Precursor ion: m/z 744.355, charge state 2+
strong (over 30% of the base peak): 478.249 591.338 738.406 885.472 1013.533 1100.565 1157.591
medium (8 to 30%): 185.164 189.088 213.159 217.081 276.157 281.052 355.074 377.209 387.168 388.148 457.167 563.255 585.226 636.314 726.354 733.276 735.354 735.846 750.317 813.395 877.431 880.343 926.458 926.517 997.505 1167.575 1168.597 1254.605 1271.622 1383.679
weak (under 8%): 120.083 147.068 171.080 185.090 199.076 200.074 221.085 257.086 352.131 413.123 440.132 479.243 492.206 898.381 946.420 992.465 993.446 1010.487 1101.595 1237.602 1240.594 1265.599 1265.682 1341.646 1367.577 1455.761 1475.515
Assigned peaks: 885.472 y7; 478.249 y4; 1157.591 y10; 1013.533 y8; 1100.565 y9; 738.406 y6; 591.338 y5; 735.846 precursor-NH3 2+; 1271.622 y11; 189.088 a2; 388.148 b4; 217.081 b2; 276.157 y2; 377.209 y3; 457.167 b5-H2O; 750.317 b7; 1254.605 y11-NH3; 636.314 y11 2+; 880.343 b8-NH3; 585.226 b6-H2O; 733.276 b7-NH3; 735.354 precursor-H2O 2+; 120.083 imm. F; 992.465 b9-H2O; 993.446 b9-NH3
Candidate: DTNGSQFFITTEK - confident
Formula: C65H98N16O24; Monoisotopic mass: 1486.6940 Da; Share of listed intensity explained: 68%; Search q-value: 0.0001; Neutral mass: 1486.695 Da; Order not fixed by the main ion series: D1-T2, E12-K13

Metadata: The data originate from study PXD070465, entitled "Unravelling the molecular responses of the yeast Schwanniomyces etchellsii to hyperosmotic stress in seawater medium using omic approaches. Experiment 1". Conditions of this sample: organism: Schwanniomyces etchellsii; strain: CECT 11406; material: yeast cells. The proteins underwent trypsin digestion. The data come from TripleTOF 6600+.